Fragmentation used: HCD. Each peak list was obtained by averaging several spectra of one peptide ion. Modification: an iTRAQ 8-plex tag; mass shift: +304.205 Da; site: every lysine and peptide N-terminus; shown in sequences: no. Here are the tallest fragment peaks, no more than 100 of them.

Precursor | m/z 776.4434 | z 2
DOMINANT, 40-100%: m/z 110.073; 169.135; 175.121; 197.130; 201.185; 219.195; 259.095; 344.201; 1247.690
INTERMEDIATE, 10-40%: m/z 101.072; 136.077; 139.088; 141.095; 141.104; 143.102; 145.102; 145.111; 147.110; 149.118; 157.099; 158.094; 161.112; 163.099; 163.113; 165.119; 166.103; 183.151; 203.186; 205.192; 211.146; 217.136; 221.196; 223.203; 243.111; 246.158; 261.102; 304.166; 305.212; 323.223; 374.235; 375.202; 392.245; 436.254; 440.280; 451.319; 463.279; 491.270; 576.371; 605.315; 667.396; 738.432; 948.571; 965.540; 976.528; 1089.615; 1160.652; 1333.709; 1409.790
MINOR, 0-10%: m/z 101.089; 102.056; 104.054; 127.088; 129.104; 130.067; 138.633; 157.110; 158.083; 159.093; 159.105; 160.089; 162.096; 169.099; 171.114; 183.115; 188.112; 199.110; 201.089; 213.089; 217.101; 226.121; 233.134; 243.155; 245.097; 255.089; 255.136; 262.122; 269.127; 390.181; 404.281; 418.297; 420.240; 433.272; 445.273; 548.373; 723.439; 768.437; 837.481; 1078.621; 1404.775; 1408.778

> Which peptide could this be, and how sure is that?
  SALFNQIVAER	confident

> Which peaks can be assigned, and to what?
101.072 = Imm-Q | 102.056 = Imm-E | 157.110 = y1-H2O | 158.094 = y1-NH3 | 175.121 = y1 | 304.166 = y2 | 305.212 = intact tag | 375.202 = y3 | 392.245 = b1 | 445.273 = b2-H2O | 463.279 = b2 | 548.373 = a3 | 576.371 = b3 | 723.439 = b4 | 837.481 = b5 | 965.540 = b6 | 976.528 = y8 | 1078.621 = b7 | 1089.615 = y9 | 1160.652 = y10